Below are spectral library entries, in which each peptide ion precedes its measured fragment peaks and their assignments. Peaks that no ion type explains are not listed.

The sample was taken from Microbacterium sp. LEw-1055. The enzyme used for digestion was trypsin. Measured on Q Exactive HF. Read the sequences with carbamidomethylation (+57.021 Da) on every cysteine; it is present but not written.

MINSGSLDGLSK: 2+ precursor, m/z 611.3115
86.097 ... 388 <L/I immonium>, 104.053 ... 395 <M immonium>, 129.103 ... 67 <y1-H2O>, 147.113 ... 47 <y1>, 217.137 ... 999 <a2>, 234.145 ... 80 <y2>, 245.133 ... 80 <b2>, 404.251 ... 169 <y4>, 519.275 ... 52 <y5>, 776.410 ... 66 <y8>
863.447 ... 69 <y9>, 977.486 ... 78 <y10>
Match confidence: confident

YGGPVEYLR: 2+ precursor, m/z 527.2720
84.045 ... 70 <E-H2O immonium>, 86.097 ... 520 <L/I immonium>, 127.087 ... 156 <int. GP-CO>, 136.076 ... 999 <Y immonium>, 155.081 ... 84 <int. GP>, 169.134 ... 154 <int. PV-CO>, 175.119 ... 388 <y1>, 193.096 ... 48 <a2>, 197.129 ... 153 <int. PV>, 221.092 ... 92 <b2>
580.308 ... 170 <y4>, 890.472 ... 88 <y8>
Match confidence: confident